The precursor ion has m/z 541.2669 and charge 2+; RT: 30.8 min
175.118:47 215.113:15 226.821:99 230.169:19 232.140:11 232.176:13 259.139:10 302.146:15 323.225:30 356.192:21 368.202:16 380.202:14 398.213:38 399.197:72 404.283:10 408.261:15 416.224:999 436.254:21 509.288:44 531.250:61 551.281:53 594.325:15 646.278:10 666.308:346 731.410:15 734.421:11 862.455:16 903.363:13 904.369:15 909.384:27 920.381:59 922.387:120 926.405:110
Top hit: [TMTpro]-MDDPSGR
Posterior probability: 99%
Modified residues: a TMTpro tag on the N-terminus | Precursor error: -0.2 ppm | Intensity explained: 72% | Bonds covered: 5 of 6 | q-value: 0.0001
Assignments:
| m/z | ion |
|---|---|
| 175.12 | y1 |
| 215.11 | y2-NH3 |
| 232.14 | y2 |
| 302.15 | y3-NH3 |
| 398.21 | y4-H2O |
| 399.20 | y4-NH3 |
| 408.26 | a1 |
| 416.22 | y4 |
| 436.25 | b1 |
| 531.25 | y5 |
| 551.28 | b2 |
| 646.28 | y6 |
| 666.31 | b3 |

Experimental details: Enzyme used for proteolysis: trypsin. Mass spectrometer: Orbitrap Fusion Lumos.